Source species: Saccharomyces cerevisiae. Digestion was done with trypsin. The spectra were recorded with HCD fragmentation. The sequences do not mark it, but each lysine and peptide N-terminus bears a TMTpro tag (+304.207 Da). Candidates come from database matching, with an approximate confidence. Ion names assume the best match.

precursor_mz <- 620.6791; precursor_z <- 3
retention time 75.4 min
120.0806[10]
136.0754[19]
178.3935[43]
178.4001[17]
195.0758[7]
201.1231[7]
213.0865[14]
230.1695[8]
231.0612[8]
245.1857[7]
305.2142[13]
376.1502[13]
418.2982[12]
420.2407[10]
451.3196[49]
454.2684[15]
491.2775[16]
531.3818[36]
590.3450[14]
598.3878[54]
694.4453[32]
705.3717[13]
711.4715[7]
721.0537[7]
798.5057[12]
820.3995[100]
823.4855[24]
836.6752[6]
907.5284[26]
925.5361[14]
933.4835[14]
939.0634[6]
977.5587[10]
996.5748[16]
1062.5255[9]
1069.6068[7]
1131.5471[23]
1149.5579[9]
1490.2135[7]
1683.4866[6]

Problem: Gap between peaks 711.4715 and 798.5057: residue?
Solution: Measured gap 87.0342 versus residue mass 87.0320: a match to serine (S).

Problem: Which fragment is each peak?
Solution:
  451.3196 y1 +K
  598.3878 y2 +F
  711.4715 y3 +L
  798.5057 y4 +S
  420.2407 b1 +D
  491.2775 b2 +A
  590.3450 b3 +V
  705.3717 b4 +D
  820.3995 b5 +D
  933.4835 b6 +L
  1062.5255 b7 +E
  1149.5579 b8 +S
  694.4453 y3-NH3
  1131.5471 b8-H2O
  201.1231 internal-SL
  231.0612 internal-DD
  120.0806 imm F
  305.2142 cleaved tag

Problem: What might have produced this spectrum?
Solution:
#1 DAVDDLESLFK: 0.99

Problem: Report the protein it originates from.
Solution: Alanine--tRNA ligase, mitochondrial (ALA1, P40825), residues 968 to 978.

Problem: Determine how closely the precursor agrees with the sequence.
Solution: Calculated m/z: 620.6797; error: -1.0 ppm.

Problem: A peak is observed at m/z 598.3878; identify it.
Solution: For m/z 598.3878, the assignment is y2: the last 2 residues (FK), charge 1+.

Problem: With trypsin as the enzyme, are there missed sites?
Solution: No.